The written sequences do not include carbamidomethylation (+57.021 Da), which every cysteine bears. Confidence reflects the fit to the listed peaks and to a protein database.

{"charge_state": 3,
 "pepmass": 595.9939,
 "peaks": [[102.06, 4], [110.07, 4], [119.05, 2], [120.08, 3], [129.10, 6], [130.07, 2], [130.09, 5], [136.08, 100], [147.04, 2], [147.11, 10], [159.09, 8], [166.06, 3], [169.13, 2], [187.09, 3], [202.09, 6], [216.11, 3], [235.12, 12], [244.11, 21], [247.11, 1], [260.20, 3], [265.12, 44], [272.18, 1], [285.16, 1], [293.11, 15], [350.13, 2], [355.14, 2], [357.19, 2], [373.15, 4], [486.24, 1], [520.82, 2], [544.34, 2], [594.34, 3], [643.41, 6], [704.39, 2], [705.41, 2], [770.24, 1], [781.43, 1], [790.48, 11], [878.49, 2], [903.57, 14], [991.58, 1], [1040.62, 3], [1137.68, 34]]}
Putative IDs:
1. YEGWLPHLFVGNLLK - 99%
Mods: none; Molecular formula: C88H128N20O20; Monoisotopic mass: 1784.9614 Da; Measured neutral mass: 1784.960 Da; Residues whose order the peaks leave open: Y1-E2, W4-L5, G11-L13
Annotated peaks: E immonium (102.06); H immonium (110.07); F immonium (120.08); y1-H2O (129.10); y1-NH3 (130.09); Y immonium (136.08); y1 (147.11); W immonium (159.09); int. GW-CO (216.11); int. PH (235.12); int. GW (244.11); y2 (260.20); a2 (265.12); int. GNL (285.16); b2 (293.11); b3 (350.13); int. EGW-H2O (355.14); int. GWL (357.19); int. EGW (373.15); int. EGWL (486.24); y9^2 (520.82); y5 (544.34); int. PHLFV (594.34); y6 (643.41); y7 (790.48); y8 (903.57); y9 (1040.62); y10 (1137.68)

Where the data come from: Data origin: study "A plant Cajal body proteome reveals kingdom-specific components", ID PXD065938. The analysed material came from Nicotiana benthamiana. Experimental condition: material: leaf; extract: streptavidin-enriched biotinylated proteins; treatment: biotin labelling; method: Q Exactive HF, top7; pooled peak list. Protein digestion was performed with trypsin. Processing: isotope clusters collapsed and converted to charge 1; other peaks left as measured.